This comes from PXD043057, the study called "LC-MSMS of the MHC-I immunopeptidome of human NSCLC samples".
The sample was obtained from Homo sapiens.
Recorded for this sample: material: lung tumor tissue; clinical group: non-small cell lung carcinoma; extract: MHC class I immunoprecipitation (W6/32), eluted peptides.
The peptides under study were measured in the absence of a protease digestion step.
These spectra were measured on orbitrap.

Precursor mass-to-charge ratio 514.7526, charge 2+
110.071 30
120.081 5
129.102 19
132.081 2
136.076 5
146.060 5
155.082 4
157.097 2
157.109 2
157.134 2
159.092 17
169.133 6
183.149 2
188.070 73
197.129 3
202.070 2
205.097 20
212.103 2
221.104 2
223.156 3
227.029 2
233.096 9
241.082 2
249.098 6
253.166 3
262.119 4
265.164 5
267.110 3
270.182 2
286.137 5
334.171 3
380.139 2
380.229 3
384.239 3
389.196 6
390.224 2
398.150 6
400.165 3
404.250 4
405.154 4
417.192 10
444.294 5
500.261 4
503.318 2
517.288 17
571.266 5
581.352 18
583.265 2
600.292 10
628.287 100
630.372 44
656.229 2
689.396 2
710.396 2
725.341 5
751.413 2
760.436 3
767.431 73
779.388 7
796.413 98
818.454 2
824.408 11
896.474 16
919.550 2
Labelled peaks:
imm(W) 159.09
y1 205.10
int. PGG 212.10
b5²⁺ 286.14
a3 389.20
b3-NH3 400.17
b3 417.19
b5 571.27
a6 600.29
b6 628.29
b7 725.34
a8 796.41
b8 824.41
Interpretation: REMPGGPVW [99%]
Modified residues: none
Theoretical neutral mass: 1027.4909 Da
Precursor error: -0.3 ppm
Explained intensity: 40%
Bond coverage: 5 of 8
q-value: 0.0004
Stretches of unproven order: R1-M3, P4-G5
Probably co-isolated: MEHIRVGW, charge 2, m/z 514.26; its peaks: y2 262.12, b3 398.15, y4 517.29, y5 630.37, y6 767.43, y7 896.47